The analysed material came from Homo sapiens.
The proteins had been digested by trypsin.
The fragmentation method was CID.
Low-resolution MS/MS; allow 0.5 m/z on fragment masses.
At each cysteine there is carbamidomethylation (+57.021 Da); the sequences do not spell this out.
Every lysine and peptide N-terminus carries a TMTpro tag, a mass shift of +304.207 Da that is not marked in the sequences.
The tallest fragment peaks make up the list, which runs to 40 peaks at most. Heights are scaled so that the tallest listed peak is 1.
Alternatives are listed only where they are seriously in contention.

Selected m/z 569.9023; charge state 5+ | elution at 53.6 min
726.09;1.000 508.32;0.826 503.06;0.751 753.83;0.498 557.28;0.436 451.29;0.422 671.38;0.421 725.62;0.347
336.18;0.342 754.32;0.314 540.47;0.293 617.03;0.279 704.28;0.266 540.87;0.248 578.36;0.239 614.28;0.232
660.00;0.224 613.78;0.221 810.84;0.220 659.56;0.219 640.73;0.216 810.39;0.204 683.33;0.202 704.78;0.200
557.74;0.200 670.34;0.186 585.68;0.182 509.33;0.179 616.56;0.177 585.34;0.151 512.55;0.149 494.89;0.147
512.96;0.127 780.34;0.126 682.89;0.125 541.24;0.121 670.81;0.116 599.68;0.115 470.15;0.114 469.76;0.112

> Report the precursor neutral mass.
First m/z − 1.00728, then × 5: 2844.475 Da.

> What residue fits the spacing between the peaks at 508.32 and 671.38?
Observed difference: 163.06. Matching residue: tyrosine (Y). Residue mass: 163.06.

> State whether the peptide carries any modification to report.
No modifications to list.

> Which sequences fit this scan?
DGHHHYEGAVVILDAGAQYGK [99%]

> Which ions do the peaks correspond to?
336.18 → y3^2
451.29 → y1
503.06 → b11^3
508.32 → y2
509.33 → y2 13C
557.28 → y8^2
614.28 → b3
670.34 → y10^2
671.38 → y3
704.28 → b10^2
726.09 → b18^3
753.83 → b11^2
810.39 → b12^2

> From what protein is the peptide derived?
GMP synthase [glutamine-hydrolyzing] (GMPS, P49915), residues 19 to 39.